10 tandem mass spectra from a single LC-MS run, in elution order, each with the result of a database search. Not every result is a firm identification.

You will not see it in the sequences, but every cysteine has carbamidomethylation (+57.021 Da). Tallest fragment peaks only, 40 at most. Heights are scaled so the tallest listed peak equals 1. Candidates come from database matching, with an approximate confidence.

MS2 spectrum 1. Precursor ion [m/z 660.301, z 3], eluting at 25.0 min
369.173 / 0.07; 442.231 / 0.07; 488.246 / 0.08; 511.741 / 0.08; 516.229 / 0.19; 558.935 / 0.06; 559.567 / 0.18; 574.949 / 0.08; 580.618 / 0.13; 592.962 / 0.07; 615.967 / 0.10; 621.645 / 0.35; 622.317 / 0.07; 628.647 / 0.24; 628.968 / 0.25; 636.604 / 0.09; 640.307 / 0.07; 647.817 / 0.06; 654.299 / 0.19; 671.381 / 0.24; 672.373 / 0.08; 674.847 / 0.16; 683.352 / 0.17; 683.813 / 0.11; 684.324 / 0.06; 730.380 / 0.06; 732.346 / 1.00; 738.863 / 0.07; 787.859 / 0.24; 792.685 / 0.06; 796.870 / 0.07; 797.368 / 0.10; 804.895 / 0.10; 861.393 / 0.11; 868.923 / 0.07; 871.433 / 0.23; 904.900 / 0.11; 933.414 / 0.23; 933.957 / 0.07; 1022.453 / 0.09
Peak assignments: 671.381 y6+, 1022.453 y9+ +PSS[Phospho], 511.741 y9++, 640.307 y11++ +KE, 683.813 y12++ +S, 732.346 y13++ +P, 796.870 y14++ +E, 861.393 y15++ +E, 904.900 y16++ +S, 933.414 y17++ +G, 516.229 b5+, 683.352 y13-H3PO4++, 787.859 y14-H2O++, 369.173 b4-H2O+, 797.368 b16-H3PO4++, 654.299 parent-H2O+++, 442.231 int. EPSK
Rank 1: LGSEEPSKEPSS[Phospho]PSAQLR
Conf.: 0.85
Other possibilities: LGSEEPSKEPS[Phospho]SPSAQLR (prob. 0.15)
These differ only in where the modification sits.
Elemental formula: C79H132N23O34P | Protein: Rab effector MyRIP (MYRIP, Q8NFW9) | Measured neutral mass: 1977.881 Da

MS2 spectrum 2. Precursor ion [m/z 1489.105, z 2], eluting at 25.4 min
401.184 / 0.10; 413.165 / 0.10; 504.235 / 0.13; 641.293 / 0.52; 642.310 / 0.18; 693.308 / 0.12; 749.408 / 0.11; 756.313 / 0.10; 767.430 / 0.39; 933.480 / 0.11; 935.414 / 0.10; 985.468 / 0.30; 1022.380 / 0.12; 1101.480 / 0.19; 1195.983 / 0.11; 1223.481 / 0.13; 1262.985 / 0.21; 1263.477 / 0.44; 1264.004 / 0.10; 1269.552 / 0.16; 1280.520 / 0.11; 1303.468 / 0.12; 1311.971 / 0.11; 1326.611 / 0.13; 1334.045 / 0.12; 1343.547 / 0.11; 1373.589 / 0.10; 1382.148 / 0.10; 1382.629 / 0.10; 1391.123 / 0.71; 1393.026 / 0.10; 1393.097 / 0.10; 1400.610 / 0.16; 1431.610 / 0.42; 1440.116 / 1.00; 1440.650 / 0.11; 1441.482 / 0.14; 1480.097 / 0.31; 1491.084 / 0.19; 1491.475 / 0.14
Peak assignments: 504.235 y4+, 641.293 y5+ +H, 756.313 y6+ +D, 985.468 y8+ +TK, 1311.971 y21++, 767.430 b7+, 1262.985 y21-H3PO4++, 1303.468 y21-NH3++, 749.408 b7-H2O+, 933.480 b9-H3PO4+, 1373.589 b23-H3PO4++, 1440.116 parent-H3PO4++, 1480.097 parent-H2O++, 413.165 int. PGEE, 1263.477 y21-H3PO4++ iso1
Rank 1: LLKPGEEPS[Phospho]EYT[Phospho]DEEDTKDHNKQD
Conf.: 0.45
Other possibilities: LLKPGEEPS[Phospho]EY[Phospho]TDEEDTKDHNKQD (prob. 0.25); LLKPGEEPSEY[Phospho]T[Phospho]DEEDTKDHNKQD (prob. 0.15); other (prob. 0.15)
These differ only in where the modification sits.
Protein: Membrane-associated progesterone receptor component 2 (PGRMC2, O15173) | Measured neutral mass: 2976.195 Da

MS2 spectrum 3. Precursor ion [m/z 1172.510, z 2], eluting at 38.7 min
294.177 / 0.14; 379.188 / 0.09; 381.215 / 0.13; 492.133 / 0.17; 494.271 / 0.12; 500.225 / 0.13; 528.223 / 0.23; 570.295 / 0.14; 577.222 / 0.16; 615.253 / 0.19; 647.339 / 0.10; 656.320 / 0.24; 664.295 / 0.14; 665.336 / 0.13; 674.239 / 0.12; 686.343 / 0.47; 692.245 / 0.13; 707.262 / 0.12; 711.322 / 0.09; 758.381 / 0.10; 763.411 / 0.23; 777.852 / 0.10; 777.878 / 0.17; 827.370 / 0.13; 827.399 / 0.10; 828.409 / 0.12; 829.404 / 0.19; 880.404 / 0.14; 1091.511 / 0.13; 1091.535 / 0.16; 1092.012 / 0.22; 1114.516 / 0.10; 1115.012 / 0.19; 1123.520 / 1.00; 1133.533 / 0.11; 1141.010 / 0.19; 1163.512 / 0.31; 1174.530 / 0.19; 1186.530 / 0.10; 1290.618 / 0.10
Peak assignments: 294.177 y2+ +FK, 381.215 y3+ +S, 656.320 y6+ +STS, 828.409 y8+ +AT, 528.223 b5+, 615.253 b6+ +S, 827.399 b8+ +LV, 1186.530 b13+, 500.225 a5+, 1123.520 parent-H3PO4++, 1163.512 parent-H2O++
Rank 1: HGSM[Oxidation]VSLVSGASGYS[Phospho]ATSTSSFK
Conf.: 0.60
Other possibilities: HGSM[Oxidation]VSLVS[Phospho]GASGYSATSTSSFK (prob. 0.10); HGSM[Oxidation]VSLVSGAS[Phospho]GYSATSTSSFK (prob. 0.10); other (prob. 0.20)
These differ only in where the modification sits.
Measured neutral mass: 2343.005 Da

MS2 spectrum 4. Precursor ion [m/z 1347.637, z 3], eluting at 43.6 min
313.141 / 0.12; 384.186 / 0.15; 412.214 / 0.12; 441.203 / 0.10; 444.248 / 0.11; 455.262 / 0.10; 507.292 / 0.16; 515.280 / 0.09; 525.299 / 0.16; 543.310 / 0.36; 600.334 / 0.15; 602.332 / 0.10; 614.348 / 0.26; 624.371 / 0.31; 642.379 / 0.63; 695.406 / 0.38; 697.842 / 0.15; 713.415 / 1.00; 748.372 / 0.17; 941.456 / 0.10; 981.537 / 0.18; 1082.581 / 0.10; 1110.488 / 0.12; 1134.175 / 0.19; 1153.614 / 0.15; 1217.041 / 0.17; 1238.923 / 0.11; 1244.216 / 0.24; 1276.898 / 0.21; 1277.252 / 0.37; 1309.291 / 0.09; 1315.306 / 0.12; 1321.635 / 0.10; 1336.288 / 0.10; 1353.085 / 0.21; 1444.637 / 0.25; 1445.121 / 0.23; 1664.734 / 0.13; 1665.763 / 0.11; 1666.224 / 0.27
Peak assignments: 697.842 y12++, 748.372 y13++ +T, 1217.041 y22++, 1444.637 y27++, 1664.734 y32++, 543.310 b6+, 642.379 b7+ +V, 713.415 b8+ +A, 981.537 b11+ +PGN, 1082.581 b12+ +T, 1153.614 b13+ +A, 525.299 b6-H2O+, 624.371 b7-H2O+, 695.406 b8-H2O+, 384.186 int. NTAP
Rank 1: IVVGSSVAPGNTAPSPSSPTS[Phospho]PTSDATTSLEM[Oxidation]NNPHAIPR
Conf.: 0.30
Other possibilities: IVVGSSVAPGNTAPSPSSPTSPTS[Phospho]DATTSLEM[Oxidation]NNPHAIPR (prob. 0.10); other (prob. 0.60)
These differ only in where the modification sits.
Measured neutral mass: 4039.889 Da

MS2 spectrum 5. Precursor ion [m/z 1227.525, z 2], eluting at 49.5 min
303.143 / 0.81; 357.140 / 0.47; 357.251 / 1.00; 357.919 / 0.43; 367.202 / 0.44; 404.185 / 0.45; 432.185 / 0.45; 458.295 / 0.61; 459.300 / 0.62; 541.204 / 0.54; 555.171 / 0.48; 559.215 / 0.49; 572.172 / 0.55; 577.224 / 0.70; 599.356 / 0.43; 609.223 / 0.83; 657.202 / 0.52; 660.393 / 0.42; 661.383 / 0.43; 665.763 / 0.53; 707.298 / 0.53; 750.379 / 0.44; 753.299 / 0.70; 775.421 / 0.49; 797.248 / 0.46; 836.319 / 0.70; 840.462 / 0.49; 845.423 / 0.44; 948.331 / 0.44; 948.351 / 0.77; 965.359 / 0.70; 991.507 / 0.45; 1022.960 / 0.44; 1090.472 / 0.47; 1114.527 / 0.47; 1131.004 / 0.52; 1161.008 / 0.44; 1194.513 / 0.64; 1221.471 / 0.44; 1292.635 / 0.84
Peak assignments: 357.251 y3+ +PIK, 458.295 y4+ +T, 660.393 y6+ +TT, 775.421 y7+ +D, 836.319 b7+, 965.359 b8+ +E, 991.507 y9-H3PO4+, 1292.635 y12-H3PO4+, 948.351 b8-NH3+
Rank 1: M[Oxidation]QEAMTQEVSDVFS[Phospho]DTTTPIK
Conf.: 0.85
Other possibilities: other (prob. 0.15)
Elemental formula: C99H161N24O42PS2 | Protein: Vinculin (VCL, P18206) | Measured neutral mass: 2453.035 Da

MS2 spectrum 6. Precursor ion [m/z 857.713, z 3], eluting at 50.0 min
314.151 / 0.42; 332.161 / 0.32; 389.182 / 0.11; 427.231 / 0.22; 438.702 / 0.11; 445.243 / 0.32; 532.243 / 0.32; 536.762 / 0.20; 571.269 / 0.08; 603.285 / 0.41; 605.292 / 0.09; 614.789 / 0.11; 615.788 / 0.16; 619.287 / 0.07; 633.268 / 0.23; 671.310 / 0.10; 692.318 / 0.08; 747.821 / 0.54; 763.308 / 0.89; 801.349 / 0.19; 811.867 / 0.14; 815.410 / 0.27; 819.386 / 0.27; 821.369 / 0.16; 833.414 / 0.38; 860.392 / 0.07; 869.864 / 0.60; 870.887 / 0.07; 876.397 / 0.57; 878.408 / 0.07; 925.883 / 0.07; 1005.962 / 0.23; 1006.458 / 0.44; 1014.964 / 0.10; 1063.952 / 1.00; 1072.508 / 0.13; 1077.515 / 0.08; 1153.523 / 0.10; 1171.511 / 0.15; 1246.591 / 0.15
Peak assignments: 532.243 y5+, 603.285 y6+ +A, 763.308 y7+ +C, 876.397 y8+ +I, 438.702 y8++, 1072.508 y10+ +PV, 536.762 y10++, 747.821 y14++, 869.864 y16++ +PM[Oxidation], 1063.952 y19++ +PYQ, 332.161 b3+ +VMT, 445.243 b4+ +I, 833.414 b7+ +PYQ, 1077.515 b9+ +PM[Oxidation], 571.269 y11-H3PO4++, 614.789 y12-H3PO4++, 1014.964 y19-H3PO4++, 314.151 b3-H2O+, 427.231 b4-H2O+, 815.410 b7-H2O+, 389.182 int. PYQ, 633.268 int. PYQPM[Oxidation]
Rank 1: VMTIPYQPM[Oxidation]PASS[Phospho]PVICAGGQDR
Conf.: 0.90
Other possibilities: VMTIPYQPM[Oxidation]PAS[Phospho]SPVICAGGQDR (prob. 0.05)
These differ only in where the modification sits.
Elemental formula: C106H172N29O37PS3 | Protein: Poly(rC)-binding protein 1 (PCBP1, Q15365) | Measured neutral mass: 2570.117 Da

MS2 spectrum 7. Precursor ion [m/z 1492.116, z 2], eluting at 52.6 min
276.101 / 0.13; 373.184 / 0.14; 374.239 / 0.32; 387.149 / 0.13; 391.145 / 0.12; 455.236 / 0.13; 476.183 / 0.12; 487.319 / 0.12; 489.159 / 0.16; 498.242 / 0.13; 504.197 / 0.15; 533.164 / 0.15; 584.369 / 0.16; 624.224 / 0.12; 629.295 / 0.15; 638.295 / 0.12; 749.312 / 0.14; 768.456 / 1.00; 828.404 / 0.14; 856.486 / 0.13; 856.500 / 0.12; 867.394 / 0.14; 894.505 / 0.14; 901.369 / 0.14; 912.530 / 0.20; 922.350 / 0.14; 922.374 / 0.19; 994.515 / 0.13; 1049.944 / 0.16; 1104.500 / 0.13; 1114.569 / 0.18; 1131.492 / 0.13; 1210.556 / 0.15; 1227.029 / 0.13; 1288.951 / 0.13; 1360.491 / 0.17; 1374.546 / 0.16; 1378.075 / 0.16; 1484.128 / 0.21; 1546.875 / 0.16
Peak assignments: 374.239 y4+, 487.319 y5+ +L, 584.369 y6+ +P, 768.456 y8+ +PS, 276.101 b2+ +M[Oxidation]Q, 504.197 b4+ +NN, 894.505 y10-H3PO4+, 1104.500 y22-H3PO4++
Rank 1: M[Oxidation]QNNSSPSIS[Phospho]PNTSFTSDGS[Phospho]PSPLGGIK
Conf.: 0.25
Other possibilities: M[Oxidation]QNNSS[Phospho]PSISPNTSFTSDGS[Phospho]PSPLGGIK (prob. 0.20); M[Oxidation]QNNS[Phospho]SPSISPNTSFTSDGS[Phospho]PSPLGGIK (prob. 0.05); M[Oxidation]QNNSSPS[Phospho]ISPNTSFTSDGS[Phospho]PSPLGGIK (prob. 0.05); other (prob. 0.45)
These differ only in where the modification sits.
Measured neutral mass: 2982.217 Da

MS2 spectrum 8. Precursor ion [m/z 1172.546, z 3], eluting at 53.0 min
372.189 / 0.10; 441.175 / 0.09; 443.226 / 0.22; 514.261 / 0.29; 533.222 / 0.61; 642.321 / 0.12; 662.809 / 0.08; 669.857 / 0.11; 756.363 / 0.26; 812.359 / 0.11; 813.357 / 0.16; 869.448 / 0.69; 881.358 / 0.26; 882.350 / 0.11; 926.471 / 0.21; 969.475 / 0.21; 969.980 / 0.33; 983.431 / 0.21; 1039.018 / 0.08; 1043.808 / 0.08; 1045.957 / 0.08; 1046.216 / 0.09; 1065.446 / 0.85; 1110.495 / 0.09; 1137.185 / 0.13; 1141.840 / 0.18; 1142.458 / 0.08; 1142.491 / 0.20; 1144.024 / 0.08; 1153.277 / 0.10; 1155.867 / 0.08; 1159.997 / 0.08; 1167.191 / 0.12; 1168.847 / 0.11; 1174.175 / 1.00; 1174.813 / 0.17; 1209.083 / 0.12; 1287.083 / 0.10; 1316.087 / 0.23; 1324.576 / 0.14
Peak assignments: 881.358 y7+, 441.175 y7++, 1065.446 y9+ +PS, 533.222 y9++, 812.359 y15++, 983.431 y19++, 1287.083 y26++, 1039.018 b22++, 372.189 b3-NH3+, 443.226 b4-NH3+, 514.261 b5-NH3+, 642.321 b6-NH3+, 756.363 b7-NH3+, 869.448 b8-NH3+, 926.471 b9-NH3+
Rank 1: QFIAAQNLGPASGHGTPASSPSSSSLPSPM[Oxidation]S[Phospho]PTPR
Conf.: 0.45
Other possibilities: QFIAAQNLGPASGHGTPASSPSSSSLPSPM[Oxidation]SPT[Phospho]PR (prob. 0.15); other (prob. 0.40)
These differ only in where the modification sits.
Measured neutral mass: 3514.616 Da

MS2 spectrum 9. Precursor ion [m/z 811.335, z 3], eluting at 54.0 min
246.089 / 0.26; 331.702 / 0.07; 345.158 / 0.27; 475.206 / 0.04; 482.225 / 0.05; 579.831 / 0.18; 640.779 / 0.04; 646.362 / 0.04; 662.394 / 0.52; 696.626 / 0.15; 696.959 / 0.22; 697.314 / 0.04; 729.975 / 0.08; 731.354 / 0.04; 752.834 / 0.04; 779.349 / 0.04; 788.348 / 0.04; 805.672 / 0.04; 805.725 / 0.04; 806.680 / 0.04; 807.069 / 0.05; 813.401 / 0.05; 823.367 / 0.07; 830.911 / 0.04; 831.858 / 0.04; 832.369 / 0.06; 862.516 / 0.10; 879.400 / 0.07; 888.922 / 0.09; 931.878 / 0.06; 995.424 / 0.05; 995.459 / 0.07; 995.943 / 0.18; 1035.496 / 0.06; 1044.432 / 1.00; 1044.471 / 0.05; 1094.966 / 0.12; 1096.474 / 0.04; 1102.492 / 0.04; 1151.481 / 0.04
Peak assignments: 646.362 y5+, 1044.432 y17++, 696.626 y17+++, 246.089 b2+ +MN, 345.158 b3+ +V, 995.459 y17-H3PO4++, 805.672 parent-NH3+++, 696.959 y17+++ iso1
Rank 1: MNVPETMNEVLDMS[Phospho]DDEVRK
Conf.: 0.55
Other possibilities: other (prob. 0.45)
Measured neutral mass: 2430.983 Da

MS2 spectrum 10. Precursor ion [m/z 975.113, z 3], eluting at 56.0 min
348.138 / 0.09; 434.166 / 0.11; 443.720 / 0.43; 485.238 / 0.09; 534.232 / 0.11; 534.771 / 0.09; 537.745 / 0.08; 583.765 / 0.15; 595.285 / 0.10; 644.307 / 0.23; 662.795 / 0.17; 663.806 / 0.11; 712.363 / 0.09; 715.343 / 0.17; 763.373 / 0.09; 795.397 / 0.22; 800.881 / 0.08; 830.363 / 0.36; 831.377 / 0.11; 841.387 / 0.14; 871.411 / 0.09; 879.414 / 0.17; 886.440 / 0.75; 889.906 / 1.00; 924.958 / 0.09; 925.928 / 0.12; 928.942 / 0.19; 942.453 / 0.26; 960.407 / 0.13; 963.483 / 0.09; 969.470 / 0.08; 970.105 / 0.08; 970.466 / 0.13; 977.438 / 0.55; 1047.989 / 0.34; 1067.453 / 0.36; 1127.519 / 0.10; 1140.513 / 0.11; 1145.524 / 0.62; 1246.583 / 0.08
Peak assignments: 595.285 y5+, 886.440 y8+ +PPP, 443.720 y8++, 1067.453 y9+ +T[Phospho], 534.232 y9++, 583.765 y10++ +V, 662.795 y12++ +SA, 841.387 y15++ +PPY, 889.906 y16++ +P, 1140.513 y21++, 434.166 b4+, 644.307 b6+ +PI, 715.343 b7+ +A, 830.363 b8+ +D, 977.438 b9+ +F, 1145.524 b11+ +PA, 969.470 y9-H3PO4+, 485.238 y9-H3PO4++, 534.771 y10-H3PO4++, 924.958 y18-H3PO4++, 960.407 b9-NH3+, 1127.519 b11-H2O+, 942.453 parent-H3PO4+++
Rank 1: NMTSPIADFPAPPPYSAVT[Phospho]PPPDAFSR
Conf.: 0.90
Elemental formula: C130H192N31O42PS | Protein: Synaptopodin-2 (SYNPO2, Q9UMS6) | Measured neutral mass: 2922.317 Da

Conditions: The sample was obtained from Homo sapiens. Protease: trypsin. The spectra were recorded on autoflex.